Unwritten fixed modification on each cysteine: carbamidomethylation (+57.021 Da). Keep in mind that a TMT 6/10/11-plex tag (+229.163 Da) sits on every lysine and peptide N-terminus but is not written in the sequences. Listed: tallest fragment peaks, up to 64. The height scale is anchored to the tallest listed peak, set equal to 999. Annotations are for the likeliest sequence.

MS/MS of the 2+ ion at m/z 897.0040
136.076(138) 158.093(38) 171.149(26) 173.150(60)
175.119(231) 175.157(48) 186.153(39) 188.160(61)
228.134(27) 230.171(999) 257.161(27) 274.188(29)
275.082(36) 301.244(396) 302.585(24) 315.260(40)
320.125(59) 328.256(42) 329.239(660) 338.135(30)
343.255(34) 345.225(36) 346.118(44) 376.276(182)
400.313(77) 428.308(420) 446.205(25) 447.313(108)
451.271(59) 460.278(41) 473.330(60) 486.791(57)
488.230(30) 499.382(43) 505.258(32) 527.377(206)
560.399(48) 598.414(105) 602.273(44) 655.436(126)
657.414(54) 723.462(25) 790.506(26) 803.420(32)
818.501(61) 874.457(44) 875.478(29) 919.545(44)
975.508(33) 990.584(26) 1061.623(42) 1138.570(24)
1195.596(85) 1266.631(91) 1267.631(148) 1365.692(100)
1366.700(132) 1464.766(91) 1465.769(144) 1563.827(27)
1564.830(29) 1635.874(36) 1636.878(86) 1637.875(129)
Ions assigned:
175.119 y1 +R
274.188 y2 +V
345.225 y3 +A
505.258 y4 +C
803.420 y7 +ALN
874.457 y8 +A
975.508 y9 +T
1138.570 y10 +Y
1195.596 y11 +G
1266.631 y12 +A
1365.692 y13 +V
1464.766 y14 +V
329.239 b1 +V
428.308 b2 +V
527.377 b3 +V
598.414 b4 +A
655.436 b5 +G
818.501 b6 +Y
919.545 b7 +T
990.584 b8 +A
1061.623 b9 +A
158.093 y1-NH3
257.161 y2-NH3
488.230 y4-NH3
602.273 y5-NH3
301.244 a1
400.313 a2
499.382 a3
790.506 a6
228.134 internal LN
275.082 internal NC
346.118 internal NCA
136.076 Y immonium
230.171 tag ion
1366.700 y13 iso1
1465.769 y14 iso1
Proposed peptides:
1. VVVAGYTAALNCAVR [0.99]
Chemical formula: C76[13C]4H134N21[15N]O22S; Error: +3.7 ppm; Cleavages seen: 13 of 14; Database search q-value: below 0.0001; Source protein: Myosin-binding protein C, fast-type (Mybpc2, Q5XKE0); Species: Mus musculus; Residues whose order the peaks leave open: L10-N11

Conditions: Species of origin: Mus musculus. The sample: material: skeletal muscle. Cleavage enzyme: trypsin. Source instrument: Q Exactive HF.